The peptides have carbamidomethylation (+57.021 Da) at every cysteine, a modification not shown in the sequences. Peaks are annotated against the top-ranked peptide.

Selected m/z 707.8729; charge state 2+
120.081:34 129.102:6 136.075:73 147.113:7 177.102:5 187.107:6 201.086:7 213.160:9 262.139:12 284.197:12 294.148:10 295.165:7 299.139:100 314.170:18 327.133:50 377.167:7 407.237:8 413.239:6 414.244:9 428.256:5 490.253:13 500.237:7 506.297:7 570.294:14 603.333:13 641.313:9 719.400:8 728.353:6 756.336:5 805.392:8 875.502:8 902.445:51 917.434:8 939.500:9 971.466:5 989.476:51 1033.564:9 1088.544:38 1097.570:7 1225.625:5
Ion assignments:
147.11: y1
294.15: y2
407.24: y3
570.29: y4
939.50: y8
1097.57: y10
129.10: y1-H2O
506.30: y4-CH4SO
875.50: y8-CH4SO
1033.56: y10-CH4SO
120.08: Imm-F
136.08: Imm-Y
Peptide call: LGFGTGVNVYLM(+15.99)K - 99%
PTMs: oxidation on M12
Chemical formula: C65H103N15O18S
Share of listed intensity explained: 29%
Backbone bonds with an ion: 6 of 12
Residues whose order the peaks leave open: L1-F3, G4-T5, G6-V9

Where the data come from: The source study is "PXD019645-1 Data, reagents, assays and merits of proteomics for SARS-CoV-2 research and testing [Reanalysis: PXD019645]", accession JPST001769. Proteins were cut into peptides with trypsin. Data acquired on Orbitrap Fusion Lumos.